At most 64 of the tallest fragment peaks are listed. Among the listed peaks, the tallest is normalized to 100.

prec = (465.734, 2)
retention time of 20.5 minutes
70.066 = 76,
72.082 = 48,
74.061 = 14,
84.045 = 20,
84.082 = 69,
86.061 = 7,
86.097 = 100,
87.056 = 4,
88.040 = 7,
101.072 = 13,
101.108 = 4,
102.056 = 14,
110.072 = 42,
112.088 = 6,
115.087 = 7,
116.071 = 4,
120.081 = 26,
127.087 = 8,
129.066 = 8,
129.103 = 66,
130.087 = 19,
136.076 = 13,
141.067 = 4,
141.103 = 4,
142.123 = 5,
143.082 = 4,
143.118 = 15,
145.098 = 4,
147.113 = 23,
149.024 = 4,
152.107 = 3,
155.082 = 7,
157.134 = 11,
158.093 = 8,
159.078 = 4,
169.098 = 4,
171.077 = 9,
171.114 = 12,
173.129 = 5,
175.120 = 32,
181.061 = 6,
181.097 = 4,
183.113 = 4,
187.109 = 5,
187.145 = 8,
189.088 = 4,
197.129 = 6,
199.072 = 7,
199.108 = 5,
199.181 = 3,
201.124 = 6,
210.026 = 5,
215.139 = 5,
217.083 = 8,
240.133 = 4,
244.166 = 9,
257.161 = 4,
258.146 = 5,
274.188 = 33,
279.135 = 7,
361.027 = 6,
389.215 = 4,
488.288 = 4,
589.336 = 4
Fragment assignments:
  70.066 imm P
  72.082 imm V
  274.188 y2
  175.120 y1
  84.045 imm E-18
  74.061 imm T
  102.056 a1
  158.093 y1-17
  217.083 a2
  88.040 imm D
  112.088 imm R-17
  589.336 y5
  488.288 y4
  389.215 y3
  257.161 y2-17
First choice: EDPTVDVR (0.98)
Mods: none
Formula: C38H63N11O16
Species: Cavia porcellus
Precursor neutral mass: 929.453 Da
Stretches of unproven order: E1-P3

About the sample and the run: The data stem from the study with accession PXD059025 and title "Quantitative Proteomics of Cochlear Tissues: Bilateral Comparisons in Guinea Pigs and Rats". Species listed for the study: Rattus norvegicus and Cavia porcellus. Conditions of this sample: run type: fraction series; material: cochlea (whole tissue); health: healthy; extract: SDS-PAGE in-gel trypsin digest; fraction: gel slice 2. Cleavage enzyme: trypsin. Mass spectrometer: Q Exactive. Fragmentation method: HCD.